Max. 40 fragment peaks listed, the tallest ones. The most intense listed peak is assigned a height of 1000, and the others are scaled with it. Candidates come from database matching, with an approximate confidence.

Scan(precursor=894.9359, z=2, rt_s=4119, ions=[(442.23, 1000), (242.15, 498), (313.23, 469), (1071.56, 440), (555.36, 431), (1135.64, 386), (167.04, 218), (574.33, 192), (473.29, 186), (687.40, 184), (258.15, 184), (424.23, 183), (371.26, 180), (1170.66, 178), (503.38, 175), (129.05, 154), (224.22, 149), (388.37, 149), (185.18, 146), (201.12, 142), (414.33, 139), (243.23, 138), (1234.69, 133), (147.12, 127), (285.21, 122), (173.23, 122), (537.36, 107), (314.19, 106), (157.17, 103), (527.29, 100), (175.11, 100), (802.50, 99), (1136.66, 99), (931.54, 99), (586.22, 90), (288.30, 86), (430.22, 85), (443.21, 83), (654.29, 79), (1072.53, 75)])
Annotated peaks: y1 +K = 147.12; y3 +QI = 388.37; y4 +D = 503.38; y5 +A = 574.33; y6 +L = 687.40; y7 +D = 802.50; y8 +E = 931.54; y10 +GM[Oxidation] = 1135.64; y11 +V = 1234.69; b2 +[Acetyl]-AA = 185.18; b3 +G = 242.15; b4 +A = 313.23; b5 +E = 442.23; b6 +L = 555.36; b7 +V = 654.29; y3-NH3 = 371.26; b2-H2O = 167.04; b3-H2O = 224.22; b5-H2O = 424.23; b6-H2O = 537.36; a2 = 157.17; a4 = 285.21; a5 = 414.33; a6 = 527.29; b5 isotope = 443.21; y10 isotope = 1136.66
Match: [Acetyl]-AAGAELVGM[Oxidation]EDLADQIK
Estimated confidence: 0.85
Alternative assignments: none of these, 0.15
Modified residues: acetylation on the N-terminus and oxidation on M9
Formula: C75H125N19O29S
Mass error: -2.2 ppm
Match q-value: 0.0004

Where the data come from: Sample conditions: organism: Salmonella enterica serovar Typhimurium; material: cells; medium: M9CA medium with glucose. The peptides result from digestion with trypsin. The spectra were recorded on Orbitrap Fusion Lumos. MS2 resolution: low (0.5 m/z tolerance).